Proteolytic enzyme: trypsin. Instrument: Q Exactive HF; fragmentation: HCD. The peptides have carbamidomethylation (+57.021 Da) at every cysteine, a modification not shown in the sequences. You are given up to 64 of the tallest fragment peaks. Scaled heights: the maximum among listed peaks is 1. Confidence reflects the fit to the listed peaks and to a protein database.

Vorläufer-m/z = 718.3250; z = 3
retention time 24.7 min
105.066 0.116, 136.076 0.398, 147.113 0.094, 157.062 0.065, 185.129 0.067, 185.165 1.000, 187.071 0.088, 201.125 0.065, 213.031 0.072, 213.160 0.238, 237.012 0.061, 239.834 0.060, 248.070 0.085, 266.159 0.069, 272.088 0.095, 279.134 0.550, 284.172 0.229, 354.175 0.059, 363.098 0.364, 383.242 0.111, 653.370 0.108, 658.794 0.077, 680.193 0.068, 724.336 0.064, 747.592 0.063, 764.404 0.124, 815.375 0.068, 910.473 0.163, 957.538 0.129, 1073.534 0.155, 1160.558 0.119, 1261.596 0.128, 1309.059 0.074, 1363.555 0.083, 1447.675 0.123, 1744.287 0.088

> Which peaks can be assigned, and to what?
185.165: a2, 136.076: Y immonium, 363.098: int. SCD, 213.160: b2, 284.172: y2, 910.473: y8, 1073.534: y9, 1261.596: y11, 764.404: y7-NH3, 1447.675: y13, 1160.558: y10, 383.242: y3, 653.370: y6, 147.113: y1, 187.071: int. GE, 248.070: int. SC, 266.159: y2-H2O, 201.125: int. IS, 724.336: y13(2+)

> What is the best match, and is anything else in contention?
VISCDMGETSYEQGNVVHK
Estimated probability: 0.99

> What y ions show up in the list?
y1, y2, y3, y6, y8, y9, y10, y11 and y13.

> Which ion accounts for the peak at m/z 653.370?
It is y6 at m/z 653.370: the last 6 residues (GNVVHK), charge 1+.

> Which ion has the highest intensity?
m/z 185.165 = a2; the first 2 residues (VI), charge 1+, minus CO.